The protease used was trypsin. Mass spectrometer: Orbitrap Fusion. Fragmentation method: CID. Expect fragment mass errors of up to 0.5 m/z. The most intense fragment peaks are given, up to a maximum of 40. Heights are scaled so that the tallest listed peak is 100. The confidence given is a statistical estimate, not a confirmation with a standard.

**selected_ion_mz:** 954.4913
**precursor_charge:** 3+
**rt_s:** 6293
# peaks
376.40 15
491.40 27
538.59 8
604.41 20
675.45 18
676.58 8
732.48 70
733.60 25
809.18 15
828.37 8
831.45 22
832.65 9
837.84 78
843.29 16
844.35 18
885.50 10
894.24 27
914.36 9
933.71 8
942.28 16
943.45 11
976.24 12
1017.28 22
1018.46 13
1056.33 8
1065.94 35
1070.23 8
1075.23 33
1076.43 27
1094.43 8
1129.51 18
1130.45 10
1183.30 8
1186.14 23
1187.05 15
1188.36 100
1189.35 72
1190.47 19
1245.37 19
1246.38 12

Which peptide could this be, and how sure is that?
1) [TMT6plex]-M[Oxidation]LGEDGQVIGPSQESAGEVGALDK[TMT6plex] (99%)

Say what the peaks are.
y1: 376.40
y2: 491.40
b8++: 538.59
y3: 604.41
y4: 675.45
y4 iso1: 676.58
y5: 732.48
y5 iso1: 733.60
y14++: 809.18
y15-H2O++: 828.37
y6: 831.45
y15++: 837.84
b14++: 844.35
y16++: 894.24
b19-H2O++: 1056.33
b19++: 1065.94
b8: 1075.23
b20++: 1094.43
b21++: 1129.51
b22++: 1186.14
b9: 1188.36
b9 iso1: 1189.35